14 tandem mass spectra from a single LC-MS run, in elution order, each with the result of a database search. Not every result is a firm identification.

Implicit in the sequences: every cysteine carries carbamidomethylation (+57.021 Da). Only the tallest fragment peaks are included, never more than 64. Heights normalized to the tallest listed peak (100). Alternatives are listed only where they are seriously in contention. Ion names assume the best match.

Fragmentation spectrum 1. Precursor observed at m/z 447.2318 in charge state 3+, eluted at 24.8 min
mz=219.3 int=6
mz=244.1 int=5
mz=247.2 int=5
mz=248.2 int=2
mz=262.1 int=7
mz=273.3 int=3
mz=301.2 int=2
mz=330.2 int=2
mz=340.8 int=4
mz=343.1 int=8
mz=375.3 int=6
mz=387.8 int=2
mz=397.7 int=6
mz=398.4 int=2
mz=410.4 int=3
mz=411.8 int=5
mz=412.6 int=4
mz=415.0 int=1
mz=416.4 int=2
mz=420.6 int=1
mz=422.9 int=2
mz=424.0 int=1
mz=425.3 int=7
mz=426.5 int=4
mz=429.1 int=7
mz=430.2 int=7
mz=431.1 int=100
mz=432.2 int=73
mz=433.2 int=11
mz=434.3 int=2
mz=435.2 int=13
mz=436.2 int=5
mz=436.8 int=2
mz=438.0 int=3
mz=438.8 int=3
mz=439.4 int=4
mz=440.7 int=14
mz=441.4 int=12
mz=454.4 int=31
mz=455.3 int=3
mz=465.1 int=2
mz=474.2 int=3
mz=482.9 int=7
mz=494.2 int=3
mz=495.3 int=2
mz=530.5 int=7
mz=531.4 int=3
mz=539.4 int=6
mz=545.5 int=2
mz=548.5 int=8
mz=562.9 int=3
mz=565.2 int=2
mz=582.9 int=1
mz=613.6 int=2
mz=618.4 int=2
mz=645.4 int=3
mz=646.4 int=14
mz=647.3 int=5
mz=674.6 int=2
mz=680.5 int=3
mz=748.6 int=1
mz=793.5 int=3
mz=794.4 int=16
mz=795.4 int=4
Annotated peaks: 262.1 y2; 375.3 y3; 494.2 b4; 680.5 b6; 794.4 b7; 454.4 b8++; 795.4 b7 M+1
Top candidate: HNEIADNLGISR via the M+1 peak - 99%
Organism: Eubacterium limosum

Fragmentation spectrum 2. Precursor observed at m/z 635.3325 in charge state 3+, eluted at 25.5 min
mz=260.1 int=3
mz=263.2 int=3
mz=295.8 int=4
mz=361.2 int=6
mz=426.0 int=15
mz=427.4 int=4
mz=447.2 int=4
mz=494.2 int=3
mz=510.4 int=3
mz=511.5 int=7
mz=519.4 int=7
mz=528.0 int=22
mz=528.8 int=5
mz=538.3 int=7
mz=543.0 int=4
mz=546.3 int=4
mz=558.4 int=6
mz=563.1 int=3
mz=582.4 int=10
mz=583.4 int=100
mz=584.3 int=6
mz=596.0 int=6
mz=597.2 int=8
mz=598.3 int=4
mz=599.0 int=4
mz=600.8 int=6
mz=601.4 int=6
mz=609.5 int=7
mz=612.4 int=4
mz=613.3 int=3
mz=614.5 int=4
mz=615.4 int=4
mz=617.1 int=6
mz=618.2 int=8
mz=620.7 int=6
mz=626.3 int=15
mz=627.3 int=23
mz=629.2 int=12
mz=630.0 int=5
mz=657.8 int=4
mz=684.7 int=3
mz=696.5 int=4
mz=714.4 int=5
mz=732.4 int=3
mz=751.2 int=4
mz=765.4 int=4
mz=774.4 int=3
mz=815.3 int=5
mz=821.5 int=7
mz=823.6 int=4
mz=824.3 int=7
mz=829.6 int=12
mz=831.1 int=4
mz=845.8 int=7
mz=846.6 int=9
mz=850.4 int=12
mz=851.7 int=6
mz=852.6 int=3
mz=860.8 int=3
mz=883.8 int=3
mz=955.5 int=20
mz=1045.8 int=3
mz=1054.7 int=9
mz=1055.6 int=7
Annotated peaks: 714.4 y7; 829.6 y8; 1054.7 y10; 528.0 y10++; 519.4 b5; 850.4 b8; 426.0 b8++; 596.0 b11++; 583.4 y11-H2O++; 1055.6 y10 M+1
Top candidate: GRPAHAMEPQN[+0.9840]GVNALLK - 98%

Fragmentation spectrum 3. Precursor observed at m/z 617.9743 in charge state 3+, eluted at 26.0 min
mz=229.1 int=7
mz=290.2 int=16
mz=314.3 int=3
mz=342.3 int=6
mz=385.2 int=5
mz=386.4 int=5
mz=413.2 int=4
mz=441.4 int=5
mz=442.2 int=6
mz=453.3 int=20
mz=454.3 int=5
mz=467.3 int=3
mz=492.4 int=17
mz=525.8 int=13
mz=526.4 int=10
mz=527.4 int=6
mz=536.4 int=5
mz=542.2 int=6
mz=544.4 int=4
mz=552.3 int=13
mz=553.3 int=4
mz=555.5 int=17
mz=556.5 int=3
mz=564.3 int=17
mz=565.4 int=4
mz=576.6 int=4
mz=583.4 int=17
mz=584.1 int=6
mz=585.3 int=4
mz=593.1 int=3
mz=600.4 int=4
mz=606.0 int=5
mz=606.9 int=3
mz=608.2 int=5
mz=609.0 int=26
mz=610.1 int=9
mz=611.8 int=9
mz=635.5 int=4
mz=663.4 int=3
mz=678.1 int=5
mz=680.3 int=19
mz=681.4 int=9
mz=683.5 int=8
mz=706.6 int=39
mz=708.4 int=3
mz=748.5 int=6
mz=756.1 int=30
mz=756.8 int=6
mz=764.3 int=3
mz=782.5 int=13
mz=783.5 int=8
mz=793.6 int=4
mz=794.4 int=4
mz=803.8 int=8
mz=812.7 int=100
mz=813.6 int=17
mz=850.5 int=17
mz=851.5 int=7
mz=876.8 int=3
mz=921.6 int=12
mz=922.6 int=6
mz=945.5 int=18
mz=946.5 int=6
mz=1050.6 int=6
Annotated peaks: 492.4 y9++; 564.3 y11++; 756.1 y15++; 812.7 y16++; 229.1 b2; 342.3 b3; 441.4 b4; 782.5 b8; 708.4 b7-NH3; 555.5 y5 or y11-H2O++; 706.6 y14++ or b14++; 783.5 b8 M+1
Top candidate: VELVGNIGSPN[+0.9840]DTDGVHK - 85%

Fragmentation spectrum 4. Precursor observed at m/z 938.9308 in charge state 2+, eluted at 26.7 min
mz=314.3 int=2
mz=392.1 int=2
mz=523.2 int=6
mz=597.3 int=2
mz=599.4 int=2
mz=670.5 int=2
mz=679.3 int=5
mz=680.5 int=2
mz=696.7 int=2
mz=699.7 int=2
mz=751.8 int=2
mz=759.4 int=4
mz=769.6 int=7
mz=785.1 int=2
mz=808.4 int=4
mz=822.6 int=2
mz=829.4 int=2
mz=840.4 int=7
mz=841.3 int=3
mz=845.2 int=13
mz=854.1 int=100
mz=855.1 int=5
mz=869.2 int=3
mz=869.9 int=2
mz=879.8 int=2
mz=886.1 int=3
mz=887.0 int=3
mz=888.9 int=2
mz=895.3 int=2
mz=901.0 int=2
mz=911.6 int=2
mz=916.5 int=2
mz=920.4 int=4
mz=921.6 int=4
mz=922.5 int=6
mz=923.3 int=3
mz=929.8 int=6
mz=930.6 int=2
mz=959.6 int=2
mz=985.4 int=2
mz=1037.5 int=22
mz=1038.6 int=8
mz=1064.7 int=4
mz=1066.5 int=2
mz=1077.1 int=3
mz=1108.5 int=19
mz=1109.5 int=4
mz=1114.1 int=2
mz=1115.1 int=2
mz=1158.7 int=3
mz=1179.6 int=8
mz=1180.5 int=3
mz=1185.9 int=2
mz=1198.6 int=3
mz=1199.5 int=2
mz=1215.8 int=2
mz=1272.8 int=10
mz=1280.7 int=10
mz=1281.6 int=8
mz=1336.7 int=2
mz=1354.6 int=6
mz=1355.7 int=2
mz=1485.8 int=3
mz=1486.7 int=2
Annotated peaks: 392.1 y3; 523.2 y4; 679.3 y6; 808.4 y7; 922.5 y8; 1037.5 y9; 1108.5 y10; 1179.6 y11; 1280.7 y12; 854.1 y16++; 597.3 b6; 769.6 b8; 840.4 b9; 1198.6 b12; 1354.6 b14; 1485.8 b15; 845.2 y16-H2O++; 822.6 b9-H2O; 1336.7 b14-H2O; 670.5 a7; 841.3 b9 M+1; 1038.6 y9 M+1; 1109.5 y10 M+1; 1281.6 y12 M+1; 1355.7 b14 M+1; 1486.7 b15 M+1
Top candidate: AVPTDITAAN[+0.9840]NEGVMCGR - 50%; alternatively AVPTDITAANN[+0.9840]EGVMCGR - 45%
The fragments leave the site open.

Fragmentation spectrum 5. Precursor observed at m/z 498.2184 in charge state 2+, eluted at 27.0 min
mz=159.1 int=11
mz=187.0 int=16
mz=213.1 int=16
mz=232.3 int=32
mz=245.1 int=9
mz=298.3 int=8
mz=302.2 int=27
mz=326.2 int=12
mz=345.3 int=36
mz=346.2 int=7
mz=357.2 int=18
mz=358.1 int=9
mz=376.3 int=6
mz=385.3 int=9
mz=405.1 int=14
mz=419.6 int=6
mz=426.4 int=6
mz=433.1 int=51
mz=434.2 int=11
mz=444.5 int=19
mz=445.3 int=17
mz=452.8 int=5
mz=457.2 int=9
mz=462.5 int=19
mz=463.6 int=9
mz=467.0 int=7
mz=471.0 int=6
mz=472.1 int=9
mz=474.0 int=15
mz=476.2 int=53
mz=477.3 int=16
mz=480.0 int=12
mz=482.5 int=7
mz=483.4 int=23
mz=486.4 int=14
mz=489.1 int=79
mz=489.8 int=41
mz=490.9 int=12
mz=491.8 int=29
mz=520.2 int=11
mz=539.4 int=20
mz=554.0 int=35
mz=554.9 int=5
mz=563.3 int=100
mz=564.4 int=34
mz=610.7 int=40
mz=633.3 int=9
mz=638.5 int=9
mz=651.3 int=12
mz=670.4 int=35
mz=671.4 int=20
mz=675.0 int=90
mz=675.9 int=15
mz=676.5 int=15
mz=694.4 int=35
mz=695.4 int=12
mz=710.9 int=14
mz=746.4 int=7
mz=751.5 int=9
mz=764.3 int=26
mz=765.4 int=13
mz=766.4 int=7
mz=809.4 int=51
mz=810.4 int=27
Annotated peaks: 232.3 y2; 345.3 y3; 476.2 y4; 563.3 y5; 694.4 y6; 809.4 y7; 187.0 b2; 302.2 b3; 433.1 b4; 520.2 b5; 651.3 b6; 764.3 b7; 633.3 b6-H2O; 746.4 b7-H2O; 159.1 a2; 489.1 precursor-H2O++; 434.2 b4 M+1; 477.3 y4 M+1; 564.4 y5 M+1; 695.4 y6 M+1; 765.4 b7 M+1; 810.4 y7 M+1
Top candidate: N[+0.9840]ADMSMLGR - 98%

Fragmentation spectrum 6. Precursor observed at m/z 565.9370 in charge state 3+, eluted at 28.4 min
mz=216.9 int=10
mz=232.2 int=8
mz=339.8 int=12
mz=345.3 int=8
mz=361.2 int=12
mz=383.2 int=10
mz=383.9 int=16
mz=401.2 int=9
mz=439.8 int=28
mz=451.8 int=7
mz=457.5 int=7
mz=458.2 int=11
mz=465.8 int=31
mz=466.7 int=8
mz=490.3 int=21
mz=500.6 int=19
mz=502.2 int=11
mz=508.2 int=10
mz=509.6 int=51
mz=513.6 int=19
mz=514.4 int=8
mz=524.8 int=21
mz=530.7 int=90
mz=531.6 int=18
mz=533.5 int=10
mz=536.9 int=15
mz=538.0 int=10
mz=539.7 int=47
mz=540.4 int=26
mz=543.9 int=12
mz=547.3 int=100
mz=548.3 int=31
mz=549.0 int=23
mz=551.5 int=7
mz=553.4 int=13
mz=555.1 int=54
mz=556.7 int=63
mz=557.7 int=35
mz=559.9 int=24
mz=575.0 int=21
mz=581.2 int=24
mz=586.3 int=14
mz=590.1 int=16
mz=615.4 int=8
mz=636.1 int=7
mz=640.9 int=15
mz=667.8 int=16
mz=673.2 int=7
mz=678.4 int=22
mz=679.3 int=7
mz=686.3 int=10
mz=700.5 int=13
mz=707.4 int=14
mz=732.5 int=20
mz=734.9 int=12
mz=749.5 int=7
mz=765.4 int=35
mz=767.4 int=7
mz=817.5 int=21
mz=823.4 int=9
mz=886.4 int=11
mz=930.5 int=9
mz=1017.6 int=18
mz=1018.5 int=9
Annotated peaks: 232.2 y2; 361.2 y3; 490.3 y4; 547.3 y5; 678.4 y6; 339.8 y6++; 765.4 y7; 383.2 y7++; 439.8 y8++; 345.3 b3; 817.5 b7; 930.5 b8; 465.8 b8++; 1017.6 b9; 509.6 b9++; 575.0 b10++; 667.8 b12++; 732.5 b13++; 559.9 precursor-H2O+++; 548.3 y5 M+1; 679.3 y6 M+1; 1018.5 b9 M+1
Top candidate: TDKPMIMISMGEEGR via the M+1 peak - 99%
Organism: Eubacterium limosum

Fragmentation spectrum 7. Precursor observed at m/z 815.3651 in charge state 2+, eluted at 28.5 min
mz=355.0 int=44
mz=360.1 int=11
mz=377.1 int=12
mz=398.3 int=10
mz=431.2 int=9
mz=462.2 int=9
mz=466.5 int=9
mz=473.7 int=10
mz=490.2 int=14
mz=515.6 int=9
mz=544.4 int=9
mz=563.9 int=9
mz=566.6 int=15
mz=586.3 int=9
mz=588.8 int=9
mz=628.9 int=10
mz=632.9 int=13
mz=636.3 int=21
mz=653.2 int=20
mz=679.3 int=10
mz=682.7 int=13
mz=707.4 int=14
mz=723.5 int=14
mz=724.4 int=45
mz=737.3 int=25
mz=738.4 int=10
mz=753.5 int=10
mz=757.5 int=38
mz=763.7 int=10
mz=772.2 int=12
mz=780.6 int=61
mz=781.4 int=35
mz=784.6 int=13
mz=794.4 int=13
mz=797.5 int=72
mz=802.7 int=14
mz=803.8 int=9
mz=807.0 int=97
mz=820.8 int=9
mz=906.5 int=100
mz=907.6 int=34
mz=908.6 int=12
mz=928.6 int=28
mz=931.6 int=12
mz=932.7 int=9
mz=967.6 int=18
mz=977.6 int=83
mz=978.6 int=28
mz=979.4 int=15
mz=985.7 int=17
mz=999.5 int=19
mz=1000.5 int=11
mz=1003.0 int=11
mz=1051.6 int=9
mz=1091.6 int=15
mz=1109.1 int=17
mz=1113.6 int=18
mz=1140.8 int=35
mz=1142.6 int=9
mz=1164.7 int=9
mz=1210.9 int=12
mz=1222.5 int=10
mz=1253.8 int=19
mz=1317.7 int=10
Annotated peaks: 906.5 y8; 977.6 y9; 1140.8 y10; 1253.8 y11; 377.1 b3; 490.2 b4; 653.2 b5; 724.4 b6; 1113.6 b9; 360.1 b3-NH3; 636.3 b5-NH3; 707.4 b6-NH3; 462.2 a4; 907.6 y8 M+1; 978.6 y9 M+1
Top candidate: CTN[+0.9840]LYAPEYDGGIR - 75%

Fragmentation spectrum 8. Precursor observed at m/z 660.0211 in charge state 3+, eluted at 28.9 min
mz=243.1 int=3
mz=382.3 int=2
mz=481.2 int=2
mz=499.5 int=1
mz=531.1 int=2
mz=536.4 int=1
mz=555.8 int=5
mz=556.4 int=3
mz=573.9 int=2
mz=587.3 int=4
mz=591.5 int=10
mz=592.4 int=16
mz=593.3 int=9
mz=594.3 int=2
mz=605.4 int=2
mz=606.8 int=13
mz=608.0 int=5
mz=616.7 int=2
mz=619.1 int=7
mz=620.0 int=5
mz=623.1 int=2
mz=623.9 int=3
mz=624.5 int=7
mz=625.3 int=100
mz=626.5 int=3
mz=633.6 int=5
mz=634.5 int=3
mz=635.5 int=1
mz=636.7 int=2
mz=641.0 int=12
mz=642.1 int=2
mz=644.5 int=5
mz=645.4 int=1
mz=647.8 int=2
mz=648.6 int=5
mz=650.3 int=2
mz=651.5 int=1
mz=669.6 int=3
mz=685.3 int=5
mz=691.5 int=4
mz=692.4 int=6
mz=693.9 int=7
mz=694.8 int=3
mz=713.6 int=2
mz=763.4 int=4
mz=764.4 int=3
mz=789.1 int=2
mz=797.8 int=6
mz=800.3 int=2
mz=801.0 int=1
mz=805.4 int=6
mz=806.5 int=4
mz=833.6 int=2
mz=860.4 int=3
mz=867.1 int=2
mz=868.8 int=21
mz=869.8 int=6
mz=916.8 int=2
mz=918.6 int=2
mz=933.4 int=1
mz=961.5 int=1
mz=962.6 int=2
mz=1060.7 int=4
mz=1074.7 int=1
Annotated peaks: 592.4 y6; 691.5 y7; 805.4 y8; 797.8 y15++; 868.8 y17++; 243.1 b2; 1060.7 b10; 531.1 b10++; 644.5 b12++; 693.9 b13++; 867.1 b17++; 916.8 b18++
Top candidate: IEAAGYKN[+0.9840]LVLNVGDSSVK - 95%

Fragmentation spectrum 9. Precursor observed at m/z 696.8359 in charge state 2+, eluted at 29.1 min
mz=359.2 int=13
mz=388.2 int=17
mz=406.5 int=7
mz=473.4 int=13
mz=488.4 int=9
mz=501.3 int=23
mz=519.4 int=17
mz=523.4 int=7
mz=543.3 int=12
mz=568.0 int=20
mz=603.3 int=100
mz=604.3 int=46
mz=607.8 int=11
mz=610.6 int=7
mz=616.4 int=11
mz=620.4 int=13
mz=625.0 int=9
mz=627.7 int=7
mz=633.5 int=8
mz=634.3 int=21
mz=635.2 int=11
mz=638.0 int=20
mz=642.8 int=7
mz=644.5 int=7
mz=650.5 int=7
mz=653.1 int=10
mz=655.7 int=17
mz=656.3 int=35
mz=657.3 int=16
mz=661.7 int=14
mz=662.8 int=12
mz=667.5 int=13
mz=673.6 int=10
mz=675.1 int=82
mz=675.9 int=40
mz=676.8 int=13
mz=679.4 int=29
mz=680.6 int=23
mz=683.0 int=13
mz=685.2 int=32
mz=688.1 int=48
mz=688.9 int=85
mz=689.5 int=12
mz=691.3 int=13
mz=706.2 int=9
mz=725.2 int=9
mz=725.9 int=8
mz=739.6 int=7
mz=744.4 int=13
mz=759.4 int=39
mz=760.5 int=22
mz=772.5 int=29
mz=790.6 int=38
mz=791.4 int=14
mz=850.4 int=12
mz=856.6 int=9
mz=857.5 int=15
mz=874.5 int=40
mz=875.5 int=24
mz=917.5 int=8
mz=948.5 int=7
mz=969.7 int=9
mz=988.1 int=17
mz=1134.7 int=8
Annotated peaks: 359.2 y3; 488.4 y4; 603.3 y5; 759.4 y7; 874.5 y8; 1134.7 y10; 568.0 y10++; 519.4 b4; 634.3 b5; 691.3 b6; 388.2 b3-H2O; 501.3 b4-H2O; 616.4 b5-H2O; 772.5 b7-H2O; 688.1 precursor-H2O++; 604.3 y5 M+1; 635.2 b5 M+1; 760.5 y7 M+1; 875.5 y8 M+1
Top candidate: EEFIDGVN[+0.9840]EALR - 98%
Organism: Eubacterium limosum

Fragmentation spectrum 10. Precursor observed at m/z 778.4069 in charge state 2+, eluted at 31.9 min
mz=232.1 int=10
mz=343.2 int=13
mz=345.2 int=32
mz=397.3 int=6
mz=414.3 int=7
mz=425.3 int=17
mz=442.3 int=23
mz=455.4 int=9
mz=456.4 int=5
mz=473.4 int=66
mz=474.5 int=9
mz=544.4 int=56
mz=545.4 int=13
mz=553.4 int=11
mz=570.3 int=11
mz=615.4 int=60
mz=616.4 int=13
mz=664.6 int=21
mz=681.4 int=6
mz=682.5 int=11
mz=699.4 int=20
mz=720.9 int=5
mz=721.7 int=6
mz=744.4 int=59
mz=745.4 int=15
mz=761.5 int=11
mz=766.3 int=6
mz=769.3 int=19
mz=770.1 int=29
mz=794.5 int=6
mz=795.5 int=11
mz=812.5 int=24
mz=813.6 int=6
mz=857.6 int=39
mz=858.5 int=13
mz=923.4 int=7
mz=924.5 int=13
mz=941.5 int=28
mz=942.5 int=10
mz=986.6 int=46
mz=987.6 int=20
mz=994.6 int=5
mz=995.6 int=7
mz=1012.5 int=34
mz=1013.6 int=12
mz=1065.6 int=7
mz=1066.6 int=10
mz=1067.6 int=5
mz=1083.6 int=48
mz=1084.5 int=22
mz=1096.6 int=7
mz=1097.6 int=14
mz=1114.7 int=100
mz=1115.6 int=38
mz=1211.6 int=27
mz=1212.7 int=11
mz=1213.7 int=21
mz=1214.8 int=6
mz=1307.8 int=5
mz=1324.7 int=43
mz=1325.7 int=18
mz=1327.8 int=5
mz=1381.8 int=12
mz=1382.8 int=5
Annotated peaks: 232.1 y2; 345.2 y3; 473.4 y4; 544.4 y5; 615.4 y6; 744.4 y7; 857.6 y8; 986.6 y9; 1114.7 y10; 1213.7 y11; 1327.8 y12; 664.6 y12++; 720.9 y13++; 343.2 b3; 442.3 b4; 570.3 b5; 699.4 b6; 812.5 b7; 941.5 b8; 1012.5 b9; 1083.6 b10; 1211.6 b11; 1324.7 b12; 1381.8 b13; 455.4 y4-H2O; 1096.6 y10-H2O; 1097.6 y10-NH3; 425.3 b4-NH3; 553.4 b5-NH3; 681.4 b6-H2O; 682.5 b6-NH3; 794.5 b7-H2O; 795.5 b7-NH3; 923.4 b8-H2O; 924.5 b8-NH3; 994.6 b9-H2O; 995.6 b9-NH3; 1065.6 b10-H2O; 1066.6 b10-NH3; 1307.8 b12-NH3; 414.3 a4; 769.3 precursor-H2O++; 474.5 y4 M+1; 545.4 y5 M+1; 616.4 y6 M+1; 745.4 y7 M+1; 813.6 b7 M+1; 858.5 y8 M+1; 942.5 b8 M+1; 987.6 y9 M+1; 1013.6 b9 M+1; 1067.6 b10-NH3 M+1; 1084.5 b10 M+1; 1115.6 y10 M+1; 1212.7 b11 M+1; 1214.8 y11 M+1; 1325.7 b12 M+1; 1382.8 b13 M+1
Top candidate: N[+0.9840]LNVQELEAAQLGR - 95%

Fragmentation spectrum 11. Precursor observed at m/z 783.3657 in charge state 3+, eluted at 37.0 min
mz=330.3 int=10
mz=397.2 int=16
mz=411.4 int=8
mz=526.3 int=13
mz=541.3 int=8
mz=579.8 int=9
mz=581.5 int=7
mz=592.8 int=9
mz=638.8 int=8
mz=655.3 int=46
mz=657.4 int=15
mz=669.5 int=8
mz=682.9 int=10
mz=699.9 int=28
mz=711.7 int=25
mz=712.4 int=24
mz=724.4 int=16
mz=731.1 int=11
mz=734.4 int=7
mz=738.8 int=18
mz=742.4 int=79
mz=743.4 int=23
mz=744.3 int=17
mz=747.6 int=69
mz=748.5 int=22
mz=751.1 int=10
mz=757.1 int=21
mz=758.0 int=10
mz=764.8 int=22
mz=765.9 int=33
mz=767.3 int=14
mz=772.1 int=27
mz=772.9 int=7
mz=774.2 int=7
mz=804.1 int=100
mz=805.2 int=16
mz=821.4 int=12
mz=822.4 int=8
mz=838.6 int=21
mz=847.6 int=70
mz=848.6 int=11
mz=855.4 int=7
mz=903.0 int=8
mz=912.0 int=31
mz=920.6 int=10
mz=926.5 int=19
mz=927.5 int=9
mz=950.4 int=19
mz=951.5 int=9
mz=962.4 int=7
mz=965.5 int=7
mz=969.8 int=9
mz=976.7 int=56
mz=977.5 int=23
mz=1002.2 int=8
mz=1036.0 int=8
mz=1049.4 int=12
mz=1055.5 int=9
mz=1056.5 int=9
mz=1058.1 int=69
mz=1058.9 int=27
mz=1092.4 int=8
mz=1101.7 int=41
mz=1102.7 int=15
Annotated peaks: 397.2 y3; 526.3 y4; 655.3 y5; 742.4 y6; 855.4 y7; 926.5 y8; 1055.5 y9; 699.9 y12++; 764.8 y13++; 821.4 b7; 411.4 b7++; 950.4 b8; 747.6 b13++; 804.1 b14++; 847.6 b15++; 912.0 b16++; 976.7 b17++; 1058.1 b18++; 1101.7 b19++; 724.4 y6-H2O; 903.0 b16-H2O++; 743.4 y6 M+1; 822.4 b7 M+1; 927.5 y8 M+1; 951.5 b8 M+1
Top candidate: KN[+0.9840]DYADLEPVFEALSEEYSK - 85%
Organism: Eubacterium limosum

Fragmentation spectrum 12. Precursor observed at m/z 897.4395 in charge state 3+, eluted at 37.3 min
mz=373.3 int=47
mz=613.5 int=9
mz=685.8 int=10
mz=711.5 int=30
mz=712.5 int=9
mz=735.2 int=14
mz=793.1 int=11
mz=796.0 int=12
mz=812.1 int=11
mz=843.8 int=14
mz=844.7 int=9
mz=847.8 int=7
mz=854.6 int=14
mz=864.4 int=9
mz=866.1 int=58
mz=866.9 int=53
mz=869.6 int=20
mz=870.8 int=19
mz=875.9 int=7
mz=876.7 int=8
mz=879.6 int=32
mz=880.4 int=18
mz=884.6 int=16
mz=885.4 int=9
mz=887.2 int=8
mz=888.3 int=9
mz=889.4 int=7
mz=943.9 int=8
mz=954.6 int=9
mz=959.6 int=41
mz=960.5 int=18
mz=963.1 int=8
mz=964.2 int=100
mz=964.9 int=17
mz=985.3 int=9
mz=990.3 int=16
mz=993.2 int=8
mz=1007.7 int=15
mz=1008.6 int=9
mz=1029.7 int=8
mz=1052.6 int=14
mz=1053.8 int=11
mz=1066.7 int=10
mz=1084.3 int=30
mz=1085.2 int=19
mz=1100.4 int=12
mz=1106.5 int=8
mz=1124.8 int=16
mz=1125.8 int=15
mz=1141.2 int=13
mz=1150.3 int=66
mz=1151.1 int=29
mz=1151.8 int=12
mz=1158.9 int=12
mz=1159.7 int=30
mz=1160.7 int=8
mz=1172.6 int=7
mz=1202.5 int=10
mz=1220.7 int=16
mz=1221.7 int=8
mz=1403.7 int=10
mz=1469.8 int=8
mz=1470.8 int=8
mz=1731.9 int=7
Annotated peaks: 373.3 y3; 959.6 y9; 1106.5 y10; 1220.7 y11; 990.3 y19++; 711.5 b7; 954.6 b10; 1124.8 b12; 685.8 b14++; 1469.8 b15; 866.1 b17++; 884.6 y8-H2O; 879.6 b9-H2O; 1007.7 b11-H2O; 1150.3 b23-H2O++; 869.6 a9; 712.5 b7 M+1; 880.4 b9-H2O M+1; 960.5 y9 M+1; 1470.8 b15 M+1
Top candidate: MGVPQVVSVGAVDMVNFGPMDSVPEK via the M+1 peak - 90%

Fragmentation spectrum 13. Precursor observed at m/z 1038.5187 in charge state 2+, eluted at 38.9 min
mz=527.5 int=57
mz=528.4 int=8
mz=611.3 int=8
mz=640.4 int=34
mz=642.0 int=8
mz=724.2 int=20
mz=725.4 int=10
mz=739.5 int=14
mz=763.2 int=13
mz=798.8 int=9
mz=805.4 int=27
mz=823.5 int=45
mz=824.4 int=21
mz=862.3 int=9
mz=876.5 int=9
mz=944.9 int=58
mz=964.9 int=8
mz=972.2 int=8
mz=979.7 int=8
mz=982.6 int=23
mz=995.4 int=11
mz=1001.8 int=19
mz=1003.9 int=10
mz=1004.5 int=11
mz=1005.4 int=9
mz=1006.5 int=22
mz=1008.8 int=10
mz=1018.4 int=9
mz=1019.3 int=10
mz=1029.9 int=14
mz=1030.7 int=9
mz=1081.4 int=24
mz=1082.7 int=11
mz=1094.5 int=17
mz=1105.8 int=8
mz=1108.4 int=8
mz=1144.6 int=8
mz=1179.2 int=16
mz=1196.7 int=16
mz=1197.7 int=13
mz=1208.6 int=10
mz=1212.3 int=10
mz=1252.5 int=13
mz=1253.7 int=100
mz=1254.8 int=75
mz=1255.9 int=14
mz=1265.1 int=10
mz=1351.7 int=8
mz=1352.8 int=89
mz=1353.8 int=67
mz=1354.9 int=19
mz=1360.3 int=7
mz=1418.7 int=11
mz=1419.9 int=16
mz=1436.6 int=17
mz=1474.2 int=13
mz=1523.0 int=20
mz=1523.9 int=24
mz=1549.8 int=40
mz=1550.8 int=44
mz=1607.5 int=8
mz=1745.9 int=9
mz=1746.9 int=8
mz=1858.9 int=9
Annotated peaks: 527.5 y5; 640.4 y6; 739.5 y7; 982.6 y9; 1196.7 y11; 1253.7 y12; 1352.8 y13; 1523.0 y15; 611.3 b5; 724.2 b6; 823.5 b7; 995.4 b9; 1094.5 b10; 1208.6 b11; 1436.6 b13; 1549.8 b14; 1745.9 b16; 1858.9 b17; 972.2 y18-H2O++; 805.4 b7-H2O; 862.3 b8-H2O; 1418.7 b13-H2O; 528.4 y5 M+1; 725.4 b6 M+1; 824.4 b7 M+1; 1197.7 y11 M+1; 1254.8 y12 M+1; 1353.8 y13 M+1; 1550.8 b14 M+1; 1746.9 b16 M+1
Top candidate: N[+0.9840]CDYGIVGDVNEVLPVLAK - 95%

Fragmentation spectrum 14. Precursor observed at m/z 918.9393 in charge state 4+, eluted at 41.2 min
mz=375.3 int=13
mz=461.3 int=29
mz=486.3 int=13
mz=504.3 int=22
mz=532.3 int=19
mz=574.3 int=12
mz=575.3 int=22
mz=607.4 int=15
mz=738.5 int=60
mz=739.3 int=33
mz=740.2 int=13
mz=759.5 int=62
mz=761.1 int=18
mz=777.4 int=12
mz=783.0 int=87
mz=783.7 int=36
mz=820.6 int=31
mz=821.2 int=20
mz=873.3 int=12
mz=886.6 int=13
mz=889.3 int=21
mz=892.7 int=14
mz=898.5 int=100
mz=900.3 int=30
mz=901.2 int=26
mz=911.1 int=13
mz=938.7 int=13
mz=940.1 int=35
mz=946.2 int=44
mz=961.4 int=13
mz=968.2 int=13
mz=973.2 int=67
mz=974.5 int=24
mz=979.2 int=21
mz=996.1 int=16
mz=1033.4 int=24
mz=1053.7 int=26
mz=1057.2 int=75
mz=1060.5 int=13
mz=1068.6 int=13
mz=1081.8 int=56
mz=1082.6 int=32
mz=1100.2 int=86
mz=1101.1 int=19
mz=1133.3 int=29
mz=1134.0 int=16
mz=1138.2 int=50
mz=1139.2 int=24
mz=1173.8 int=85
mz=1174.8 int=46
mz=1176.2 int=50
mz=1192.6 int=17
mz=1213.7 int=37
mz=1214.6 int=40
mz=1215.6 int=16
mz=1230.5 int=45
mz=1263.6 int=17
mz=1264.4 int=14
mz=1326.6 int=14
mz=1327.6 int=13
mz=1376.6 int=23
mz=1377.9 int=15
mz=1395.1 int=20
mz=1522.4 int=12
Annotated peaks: 375.3 y3; 504.3 y4; 575.3 y5; 738.5 y6; 938.7 y8; 1213.7 y10; 607.4 y10++; 1326.6 y11; 996.1 b17++; 1081.8 b19++; 759.5 b20+++; 1173.8 b21++; 1230.5 b22++; 946.2 b25+++; 1057.2 b28+++; 486.3 y4-H2O; 532.3 b4-H2O; 761.1 b13++ or y20+++; 1053.7 b18++ or y9; 739.3 y6 M+1; 1327.6 y11 M+1
Top candidate: DRDYVASVEN[+0.9840]ELKPMLEDGIAICDTVYAEVEK - 75%

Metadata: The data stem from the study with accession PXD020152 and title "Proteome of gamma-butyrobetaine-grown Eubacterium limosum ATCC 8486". Organism: Eubacterium limosum. Proteome of Eubacterium limosum grown on gamma-butyrobetaine to identify enzymes for its demethylation. Four biological replicate cultures were analyzed; comparison to lactate-grown cells comes from earlier datasets. Cells lysed (RIPA, urea/thiourea), TCA precipitated, reduced, alkylated, trypsin digested; online 2D LC (high-pH C18 in 8 fractions, then low-pH C18) on Orbitrap Fusion, data-dependent MS/MS. Conditions of this sample: strain: ATCC 8486; genome: CP019962.1; material: cells; treatment: gamma-butyrobetaine as growth substrate; dose: 50 mM; medium: defined anaerobic low salt medium. Proteins were proteolysed with trypsin. Acquisition was done on Orbitrap Fusion. Fragment m/z values are accurate only to about 0.5.